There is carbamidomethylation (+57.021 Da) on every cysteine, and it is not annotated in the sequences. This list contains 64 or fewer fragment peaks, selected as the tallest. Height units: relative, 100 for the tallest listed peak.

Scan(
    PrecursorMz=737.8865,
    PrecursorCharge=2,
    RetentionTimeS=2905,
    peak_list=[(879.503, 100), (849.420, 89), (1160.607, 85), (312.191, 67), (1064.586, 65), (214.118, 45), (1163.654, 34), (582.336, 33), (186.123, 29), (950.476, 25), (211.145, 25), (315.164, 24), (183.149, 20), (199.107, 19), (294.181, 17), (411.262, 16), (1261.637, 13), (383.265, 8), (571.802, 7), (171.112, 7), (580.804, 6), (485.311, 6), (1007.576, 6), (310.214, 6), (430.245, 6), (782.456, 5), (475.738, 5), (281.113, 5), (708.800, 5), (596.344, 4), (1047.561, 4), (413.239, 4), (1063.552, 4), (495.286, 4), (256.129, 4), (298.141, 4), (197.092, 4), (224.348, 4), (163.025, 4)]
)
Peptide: NVTPLTPFSSQQR
Probability: 0.90
Modifications: none
Calculated mass: 1473.7576 Da
Precursor mass error: +0.6 ppm
Matched intensity: 48%
Bond coverage: 5 of 12
Protein match: MYB binding protein 1a (MYBBP1A, A0A8C0RN57)
Taxon: Canis lupus
Measured neutral mass: 1473.758 Da
Residues the ladder does not order: N1-V2, P7-R13
Explained peaks: y7 (849.420); y8 +T (950.476); y8^2 (475.738); y9 +L (1063.552); y10 +P (1160.607); y10^2 (580.804); y11 +T (1261.637); b2 +NV (214.118); b3 +T (315.164); y10-H2O^2 (571.802); b2-NH3 (197.092); b3-NH3 (298.141); a2 (186.123); internal PL-CO (183.149); internal PL (211.145); internal TPLT (413.239)
Likely co-fragmented peptide: TPIVGQPSIPGGPVR, charge 2, m/z 737.92; its peaks: b2 (199.107); b3 (312.191); b4 (411.262); y6 (582.336); b6 (596.344); y8 (782.456); y9 (879.503); y11 (1064.586); y12 (1163.654)

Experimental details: The specimen is from Canis lupus familiaris. Recorded for this sample: strain: MDCK; material: small extracellular vesicles (100,000 g pellet) from conditioned medium; medium: culture medium without fetal bovine serum. Proteins were cut into peptides with trypsin. The peptides were measured on Q Exactive.